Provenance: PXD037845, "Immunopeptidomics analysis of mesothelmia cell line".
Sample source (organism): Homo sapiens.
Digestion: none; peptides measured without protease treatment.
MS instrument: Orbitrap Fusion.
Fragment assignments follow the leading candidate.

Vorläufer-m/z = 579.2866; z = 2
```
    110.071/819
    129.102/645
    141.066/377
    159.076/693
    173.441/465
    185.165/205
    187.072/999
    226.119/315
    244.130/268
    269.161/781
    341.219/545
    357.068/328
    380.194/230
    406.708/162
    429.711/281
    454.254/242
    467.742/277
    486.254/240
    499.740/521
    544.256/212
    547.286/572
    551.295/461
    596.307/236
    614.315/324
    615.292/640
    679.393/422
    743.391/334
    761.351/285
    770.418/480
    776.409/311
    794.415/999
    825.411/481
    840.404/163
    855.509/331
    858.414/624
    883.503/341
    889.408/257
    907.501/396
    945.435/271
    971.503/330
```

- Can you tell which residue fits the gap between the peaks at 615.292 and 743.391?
  With a residue mass of 128.095, lysine (K) matches the gap of 128.099.

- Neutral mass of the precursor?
  (m/z − 1.00728) × 2 = 1156.559 Da.

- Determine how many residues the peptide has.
  Number of residues: 10.

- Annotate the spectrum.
  immonium H (110.071), a2 (159.076), b2 (187.072), int. DK (244.130), y2 (269.161), y3-NH3 (380.194), y7^2 (429.711), y8-CH4SO^2 (454.254), y8^2 (486.254), y4 (544.256), precursor-CH4SO^2 (547.286), y5-CH4SO (551.295), b6-H2O (596.307), b6 (614.315), y5 (615.292), y6-CH4SO (679.393), y6 (743.391), b7 (761.351), y7-CH4SO (794.415), b8-CH4SO (825.411), y7-H2O (840.404), y7 (858.414), b8 (889.408), y8-CH4SO (907.501), y8 (971.503)

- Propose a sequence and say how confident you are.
  #1 GELDKAM[+15.9949]QHI (99%)

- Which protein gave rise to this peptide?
  Calsyntenin-1 (CLSTN1, O94985), residues 596 to 605.

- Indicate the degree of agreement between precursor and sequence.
  The calculated m/z is 579.2846, so the error is +3.4 ppm.

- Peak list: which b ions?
  b2, b6, b7 and b8.